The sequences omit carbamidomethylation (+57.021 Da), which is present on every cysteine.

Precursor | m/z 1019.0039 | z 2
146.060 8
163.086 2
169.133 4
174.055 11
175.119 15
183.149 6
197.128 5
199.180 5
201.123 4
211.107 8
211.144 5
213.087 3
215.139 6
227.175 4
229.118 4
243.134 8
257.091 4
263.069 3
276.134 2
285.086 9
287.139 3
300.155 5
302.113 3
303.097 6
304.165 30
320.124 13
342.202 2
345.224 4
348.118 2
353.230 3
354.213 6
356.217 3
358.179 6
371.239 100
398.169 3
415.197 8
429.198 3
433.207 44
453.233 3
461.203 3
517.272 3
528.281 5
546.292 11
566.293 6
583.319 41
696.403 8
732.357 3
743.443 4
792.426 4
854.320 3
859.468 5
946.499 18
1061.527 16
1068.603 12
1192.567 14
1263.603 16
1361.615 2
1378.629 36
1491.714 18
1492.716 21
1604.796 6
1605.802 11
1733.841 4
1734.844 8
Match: IW[Trp->Kynurenin]ELIDAMDSYIPDPVR (probable, 90%)
Chemical formula: C92H141N21O29S
Calculated monoisotopic mass: 2035.9925 Da
Precursor mass error: +0.4 ppm
Explained intensity: 83%
Protein: Elongation factor Tu (tuf, B5Y989)
Residues: 199-215
Organism: Coprothermobacter proteolyticus
Order not shown by the fragments: I1-W2, P13-D14, P15-V16
Peak identities:
| m/z | ion |
|---|---|
| 371.239 | y3 |
| 433.207 | b3 |
| 583.319 | y5 |
| 1378.629 | y12 |
| 304.165 | b2 |
| 1492.716 | y13 iso1 |
| 946.499 | y8 |
| 1491.714 | y13 |
| 1263.603 | y11 |
| 1061.527 | y9 |
| 175.119 | y1 |
| 1192.567 | y10 |
| 320.124 | int W[Trp->Kynurenin]E |
| 1605.802 | y14 iso1 |
| 546.292 | b4 |
| 1734.844 | y15 iso1 |
| 696.403 | y6 |
| 243.134 | int EL |
| 415.197 | b3-H2O |
| 215.139 | int EL-CO |
| 354.213 | y3-NH3 |
| 183.149 | int IP-CO |
| 566.293 | y5-NH3 |
| 1604.796 | y14 |
| 211.144 | int IP |
| 197.128 | int PV |
| 859.468 | y7 |
| 528.281 | b4-H2O |
| 199.180 | int LI-CO |
| 300.155 | int IDA |
| 1733.841 | y15 |
| 229.118 | int ID |
| 227.175 | int LI |
| 169.133 | int PV-CO |
| 201.123 | int ID-CO |
| 302.113 | int W[Trp->Kynurenin]E-H2O |
| 213.087 | int PD |
| 356.217 | int ELI |
| 353.230 | y3-H2O |
| 342.202 | int LID |
| 1361.615 | y12-NH3 |

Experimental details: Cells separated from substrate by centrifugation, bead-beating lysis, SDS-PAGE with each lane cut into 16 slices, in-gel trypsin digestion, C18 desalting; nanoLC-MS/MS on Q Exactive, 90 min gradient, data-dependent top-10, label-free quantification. Conditions of this sample: organism: SEM1b microbial consortium (Ruminiclostridium thermocellum, Coprothermobacter proteolyticus, Methanothermobacter thermautotrophicus and others); material: cells from culture; medium: spruce cellulose medium; time: 18 h. Proteolytic enzyme: trypsin. Run on Q Exactive, fragmented with HCD.